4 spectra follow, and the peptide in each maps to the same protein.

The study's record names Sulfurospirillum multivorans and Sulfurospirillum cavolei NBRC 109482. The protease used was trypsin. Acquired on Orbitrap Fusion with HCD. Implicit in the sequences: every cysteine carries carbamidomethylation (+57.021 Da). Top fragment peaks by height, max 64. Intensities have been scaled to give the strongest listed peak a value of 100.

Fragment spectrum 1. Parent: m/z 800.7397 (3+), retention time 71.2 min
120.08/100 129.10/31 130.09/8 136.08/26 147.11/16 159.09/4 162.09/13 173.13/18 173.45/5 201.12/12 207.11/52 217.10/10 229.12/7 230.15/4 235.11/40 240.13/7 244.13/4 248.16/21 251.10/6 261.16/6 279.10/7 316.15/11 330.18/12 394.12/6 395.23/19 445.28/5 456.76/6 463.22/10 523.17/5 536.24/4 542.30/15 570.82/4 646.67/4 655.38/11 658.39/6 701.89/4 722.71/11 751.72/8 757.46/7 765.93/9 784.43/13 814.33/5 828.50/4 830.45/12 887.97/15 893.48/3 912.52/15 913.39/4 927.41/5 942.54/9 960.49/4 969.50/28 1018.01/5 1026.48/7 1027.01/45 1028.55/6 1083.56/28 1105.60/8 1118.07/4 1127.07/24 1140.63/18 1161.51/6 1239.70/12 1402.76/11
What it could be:
* FSLDYDEKYVLDKELFFTK (0.99)
Peak identities:
immonium F	120.08
a2	207.11
y16 2+	1027.01
b2	235.11
y1-H2O	129.10
y15 2+	969.50
y17 2+	1083.56
immonium Y	136.08
y18 2+	1127.07
y2	248.16
y3	395.23
y9	1140.63
internal SL-CO	173.13
y1	147.11
y14 2+	887.97
y4	542.30
y7	912.52
y6	784.43
y10	1239.70
b3-H2O	330.18
y13 2+	830.45
internal SL	201.12
internal SLD	316.15
y11	1402.76
y5	655.38
y17 3+	722.71
b2-H2O	217.10
b4	463.22
y12 2+	765.93
y18 3+	751.72
y1-NH3	130.09
internal LD	229.12
internal DY	279.10
internal DYD	394.12
b9	1161.51
y7 2+	456.76
internal DY-CO	251.10
y16-H2O 2+	1018.01
internal DYDE	523.17
y15-H2O 2+	960.49
internal YDEK	536.24
y18-H2O 2+	1118.07
internal DK	244.13
y11 2+	701.89
y2-H2O	230.15
y9 2+	570.82
Probable co-eluting peptide: SSTSM[Oxidation]SADGPMNLYNAVNVAINK, 3+, precursor 800.71. Ions: y2 261.16, y4 445.28, y6 658.39, y7 757.46, y8 828.50, y9 942.54, y10 1105.60

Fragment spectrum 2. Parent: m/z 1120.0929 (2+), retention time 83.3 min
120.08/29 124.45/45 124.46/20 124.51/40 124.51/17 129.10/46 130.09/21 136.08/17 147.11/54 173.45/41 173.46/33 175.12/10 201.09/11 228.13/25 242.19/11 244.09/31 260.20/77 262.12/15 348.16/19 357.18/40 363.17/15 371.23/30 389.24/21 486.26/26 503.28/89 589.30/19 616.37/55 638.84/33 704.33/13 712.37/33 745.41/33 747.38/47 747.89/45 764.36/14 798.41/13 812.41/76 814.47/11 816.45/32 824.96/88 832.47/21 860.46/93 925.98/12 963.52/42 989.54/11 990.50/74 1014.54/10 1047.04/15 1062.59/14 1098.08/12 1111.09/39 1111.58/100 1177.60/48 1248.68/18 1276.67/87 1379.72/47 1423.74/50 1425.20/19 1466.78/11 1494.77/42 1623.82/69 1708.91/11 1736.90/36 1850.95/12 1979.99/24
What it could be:
* FNTIDRLPGYVFAEINELK (0.99)
Peak identities:
precursor-NH3 2+	1111.58
b7	860.46
y4	503.28
y14 2+	824.96
b11	1276.67
y2	260.20
b14 2+	812.41
b17 2+	990.50
b14	1623.82
y5	616.37
y1	147.11
b12	1423.74
b10	1177.60
y12	1379.72
b6	747.38
y1-H2O	129.10
b13 2+	747.89
b13	1494.77
y8	963.52
internal EIN	357.18
precursor-H2O 2+	1111.09
b15	1736.90
b11 2+	638.84
y6	745.41
b12 2+	712.37
y7	816.45
internal NE	244.09
y3-H2O	371.23
immonium F	120.08
y4-NH3	486.26
internal IN	228.13
b17	1979.99
y3	389.24
y1-NH3	130.09
a7	832.47
internal FAE	348.16
b10 2+	589.30
a11	1248.68
immonium Y	136.08
b3	363.17
b2	262.12
b18 2+	1047.04
y9	1062.59
b16 2+	925.98
b16	1850.95
a13	1466.78
y17 2+	989.54
internal AE	201.09
y2-H2O	242.19
a15	1708.91
b9	1014.54

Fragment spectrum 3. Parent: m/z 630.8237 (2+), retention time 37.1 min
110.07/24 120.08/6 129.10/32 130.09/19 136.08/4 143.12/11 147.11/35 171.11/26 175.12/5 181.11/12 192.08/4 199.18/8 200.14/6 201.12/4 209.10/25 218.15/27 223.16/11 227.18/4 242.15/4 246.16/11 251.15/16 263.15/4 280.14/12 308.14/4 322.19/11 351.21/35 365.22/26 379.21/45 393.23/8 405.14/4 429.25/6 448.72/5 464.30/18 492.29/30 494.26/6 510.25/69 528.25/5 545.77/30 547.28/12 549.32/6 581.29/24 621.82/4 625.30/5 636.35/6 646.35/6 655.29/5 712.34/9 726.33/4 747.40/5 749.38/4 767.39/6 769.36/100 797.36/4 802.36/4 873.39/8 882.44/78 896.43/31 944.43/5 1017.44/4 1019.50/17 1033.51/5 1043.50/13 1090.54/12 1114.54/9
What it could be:
* VAAHLGSMEFAK (0.99)
Peak identities:
y7	769.36
y8	882.44
y9 2+	510.25
b4	379.21
y1	147.11
a4	351.21
y1-H2O	129.10
b9	896.43
b5	492.29
y10 2+	545.77
y2	218.15
y3	365.22
b2	171.11
internal AH	209.10
immonium H	110.07
y11 2+	581.29
y1-NH3	130.09
a5	464.30
y9	1019.50
internal HL	251.15
b10	1043.50
internal AAH	280.14
y10	1090.54
internal AH-CO	181.11
a2	143.12
internal HL-CO	223.16
internal AHL	322.19
b11	1114.54
y6	712.34
internal AAHL	393.23
y4	494.26
b8	767.39
y2-H2O	200.14
b7	636.35
immonium F	120.08
b6	549.32
b9 2+	448.72
y5	625.30
b3	242.15
precursor-H2O 2+	621.82
b8-H2O	749.38
y2-NH3	201.12
internal GSME	405.14

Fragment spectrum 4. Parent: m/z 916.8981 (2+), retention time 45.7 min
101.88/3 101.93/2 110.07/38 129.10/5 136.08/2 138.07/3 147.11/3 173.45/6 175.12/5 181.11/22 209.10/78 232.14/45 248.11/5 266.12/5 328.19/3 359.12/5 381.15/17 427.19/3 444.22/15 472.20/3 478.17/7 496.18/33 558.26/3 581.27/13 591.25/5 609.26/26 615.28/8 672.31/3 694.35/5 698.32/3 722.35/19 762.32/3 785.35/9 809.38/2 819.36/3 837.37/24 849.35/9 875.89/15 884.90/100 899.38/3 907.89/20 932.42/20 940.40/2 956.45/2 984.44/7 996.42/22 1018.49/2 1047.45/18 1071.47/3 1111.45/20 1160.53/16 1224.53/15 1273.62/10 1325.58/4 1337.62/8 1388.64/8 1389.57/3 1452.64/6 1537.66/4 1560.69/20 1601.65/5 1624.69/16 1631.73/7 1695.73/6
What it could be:
* HAGDDIIDFSM[Oxidation]GNPDGR (0.99)
Peak identities:
precursor-CH4SO 2+	884.90
b2	209.10
y2	232.14
immonium H	110.07
b5	496.18
b6	609.26
b8	837.37
a2	181.11
y9	996.42
y10	1111.45
precursor-H2O 2+	907.89
y9-CH4SO	932.42
y15-CH4SO	1560.69
b7	722.35
y10-CH4SO	1047.45
b4	381.15
y15	1624.69
y11-CH4SO	1160.53
y4	444.22
y11	1224.53
a6	581.27
y12-CH4SO	1273.62
y8	849.35
y8-CH4SO	785.35
y6	615.28
y12	1337.62
y13-CH4SO	1388.64
b9	984.44
b5-H2O	478.17
y16-CH4SO	1631.73
y16	1695.73
y13	1452.64
b3-H2O	248.11
a7	694.35
b3	266.12
b6-H2O	591.25
b15	1601.65
internal AGDD	359.12
y1	175.12
b15-CH4SO	1537.66
b13-CH4SO	1325.58
y4-NH3	427.19
b13	1389.57
y7-CH4SO	698.32
y7	762.32
b10	1071.47
b8-H2O	819.36
y5	558.26
a8	809.38
a9	956.45

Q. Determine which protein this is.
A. Aspartate aminotransferase (SMUL_0229, A0AA86AIW2, Sulfurospirillum multivorans).

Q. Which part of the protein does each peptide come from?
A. FNTIDRLPGYVFAEINELK (7-25), HAGDDIIDFSMGNPDGR (30-46), FSLDYDEKYVLDKELFFTK (146-164), VAAHLGSMEFAK (341-352).

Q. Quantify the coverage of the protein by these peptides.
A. 17% of the protein: 67 of 403 residues.